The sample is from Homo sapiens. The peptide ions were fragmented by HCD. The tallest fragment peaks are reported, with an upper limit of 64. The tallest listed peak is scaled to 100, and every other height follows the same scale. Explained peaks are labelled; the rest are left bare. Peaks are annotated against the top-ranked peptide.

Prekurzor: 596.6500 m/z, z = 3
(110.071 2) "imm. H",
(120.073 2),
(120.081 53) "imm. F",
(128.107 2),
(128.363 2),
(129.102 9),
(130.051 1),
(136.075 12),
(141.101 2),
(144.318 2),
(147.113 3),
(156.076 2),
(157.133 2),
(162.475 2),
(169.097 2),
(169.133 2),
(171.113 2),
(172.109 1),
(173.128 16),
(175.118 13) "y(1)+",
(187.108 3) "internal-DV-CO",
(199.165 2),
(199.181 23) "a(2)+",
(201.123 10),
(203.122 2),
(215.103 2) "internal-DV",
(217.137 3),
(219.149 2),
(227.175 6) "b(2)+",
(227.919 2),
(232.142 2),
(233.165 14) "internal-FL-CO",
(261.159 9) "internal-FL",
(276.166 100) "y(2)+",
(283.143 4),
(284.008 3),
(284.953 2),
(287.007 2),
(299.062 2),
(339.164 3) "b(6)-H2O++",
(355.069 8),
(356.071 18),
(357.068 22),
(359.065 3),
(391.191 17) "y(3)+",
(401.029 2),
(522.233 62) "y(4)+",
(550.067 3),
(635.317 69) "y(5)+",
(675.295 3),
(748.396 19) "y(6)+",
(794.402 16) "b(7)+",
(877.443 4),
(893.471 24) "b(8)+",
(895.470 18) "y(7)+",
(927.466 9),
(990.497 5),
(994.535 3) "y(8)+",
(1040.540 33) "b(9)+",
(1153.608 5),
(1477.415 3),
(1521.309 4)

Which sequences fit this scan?
1. LIESHDVVFLLMDTR (99%)

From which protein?
Ubiquitin-like modifier-activating enzyme ATG7 (ATG7, O95352), residues 464 to 478.

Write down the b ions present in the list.
b2, b7, b8 and b9.

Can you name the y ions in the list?
y1, y2, y3, y4, y5, y6, y7 and y8.